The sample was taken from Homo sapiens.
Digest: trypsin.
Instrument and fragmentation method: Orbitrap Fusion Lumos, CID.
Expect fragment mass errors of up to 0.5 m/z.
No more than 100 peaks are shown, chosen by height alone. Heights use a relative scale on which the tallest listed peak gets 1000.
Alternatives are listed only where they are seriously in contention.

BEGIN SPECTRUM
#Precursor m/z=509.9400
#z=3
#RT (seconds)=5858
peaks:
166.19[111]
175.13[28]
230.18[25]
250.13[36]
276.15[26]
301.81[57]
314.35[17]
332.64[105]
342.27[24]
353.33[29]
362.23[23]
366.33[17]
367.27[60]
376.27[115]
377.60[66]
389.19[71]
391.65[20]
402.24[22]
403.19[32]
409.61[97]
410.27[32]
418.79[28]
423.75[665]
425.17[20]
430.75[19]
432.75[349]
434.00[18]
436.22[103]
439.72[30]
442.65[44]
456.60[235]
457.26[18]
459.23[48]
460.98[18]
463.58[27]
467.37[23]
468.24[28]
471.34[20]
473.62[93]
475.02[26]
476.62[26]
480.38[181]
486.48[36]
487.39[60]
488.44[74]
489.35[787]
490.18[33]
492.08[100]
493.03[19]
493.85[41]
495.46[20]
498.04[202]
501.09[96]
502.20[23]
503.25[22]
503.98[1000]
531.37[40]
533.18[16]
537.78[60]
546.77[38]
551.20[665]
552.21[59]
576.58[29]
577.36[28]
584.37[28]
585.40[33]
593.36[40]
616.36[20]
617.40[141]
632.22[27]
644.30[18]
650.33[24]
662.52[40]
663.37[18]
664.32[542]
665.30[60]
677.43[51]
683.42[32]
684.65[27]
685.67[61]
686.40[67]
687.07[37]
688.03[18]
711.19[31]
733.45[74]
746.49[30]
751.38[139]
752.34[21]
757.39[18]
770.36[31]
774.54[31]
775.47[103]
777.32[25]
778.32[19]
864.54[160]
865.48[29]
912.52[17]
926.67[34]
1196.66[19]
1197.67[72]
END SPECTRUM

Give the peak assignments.
175.13 → y1
276.15 → y2
436.22 → y3
551.20 → y4
664.32 → y5
332.64 → y5 2+
777.32 → y6
389.19 → y6 2+
439.72 → y7 2+
468.24 → y8 2+
1197.67 → y10
166.19 → b1 2+
593.36 → b3
650.33 → b4
751.38 → b5
376.27 → b5 2+
864.54 → b6
432.75 → b6 2+
489.35 → b7 2+
546.77 → b8 2+
677.43 → b10 2+
733.45 → b5-H2O
423.75 → b6-H2O 2+
480.38 → b7-H2O 2+
503.98 → parent-H2O 3+
552.21 → y4 M+1
665.30 → y5 M+1
752.34 → b5 M+1
865.48 → b6 M+1

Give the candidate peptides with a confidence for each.
[+229.1629]-TYVGTLLDC[+57.0215]TR [secure, 99%]